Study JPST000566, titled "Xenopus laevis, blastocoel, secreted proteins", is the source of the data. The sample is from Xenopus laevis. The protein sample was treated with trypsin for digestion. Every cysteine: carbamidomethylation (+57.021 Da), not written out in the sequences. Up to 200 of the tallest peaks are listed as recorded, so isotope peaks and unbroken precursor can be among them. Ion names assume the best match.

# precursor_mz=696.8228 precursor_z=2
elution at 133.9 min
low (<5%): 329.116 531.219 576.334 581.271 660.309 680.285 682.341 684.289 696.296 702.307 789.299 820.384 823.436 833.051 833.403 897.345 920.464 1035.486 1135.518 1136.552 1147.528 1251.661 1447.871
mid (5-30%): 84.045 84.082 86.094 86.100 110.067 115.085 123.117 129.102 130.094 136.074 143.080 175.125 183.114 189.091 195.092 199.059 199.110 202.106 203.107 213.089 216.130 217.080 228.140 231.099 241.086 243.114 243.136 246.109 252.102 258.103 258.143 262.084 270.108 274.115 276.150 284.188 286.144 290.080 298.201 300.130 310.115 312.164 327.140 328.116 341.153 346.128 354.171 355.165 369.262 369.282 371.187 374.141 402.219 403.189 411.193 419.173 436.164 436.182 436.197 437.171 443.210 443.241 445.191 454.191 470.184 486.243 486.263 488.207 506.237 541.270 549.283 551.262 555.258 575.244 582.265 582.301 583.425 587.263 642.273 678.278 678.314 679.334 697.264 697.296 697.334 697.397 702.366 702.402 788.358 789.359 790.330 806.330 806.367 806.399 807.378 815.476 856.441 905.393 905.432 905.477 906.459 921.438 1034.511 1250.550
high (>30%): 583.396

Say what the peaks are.
276.150 y2; 436.182 y3; 549.283 y4; 678.314 y5; 806.367 y6; 905.432 y7; 1135.518 y9; 1250.550 y10; 143.080 b2; 258.103 b3; 488.207 b5; 587.263 b6; 129.102 y1-H2O; 258.143 y2-H2O; 660.309 y5-H2O; 788.358 y6-H2O; 789.359 y6-NH3; 341.153 b4-H2O; 470.184 b5-H2O; 115.085 a2; 328.116 int DTE-H2O; 346.128 int DTE; 371.187 int QEI; 445.191 int DTEV; 531.219 int QEIC; 84.045 Imm-E-H2O; 84.082 Imm-K-NH3; 86.094 Imm-L/I; 329.116 int DTE-H2O 13C

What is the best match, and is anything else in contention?
AADTEVQEICEK
Assignment confidence: very high
Other candidates: nothing close

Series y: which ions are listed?
y2, y3, y4, y5, y6, y7, y9 and y10.

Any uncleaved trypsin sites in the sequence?
Count: 0.

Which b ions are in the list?
b2, b3, b5 and b6.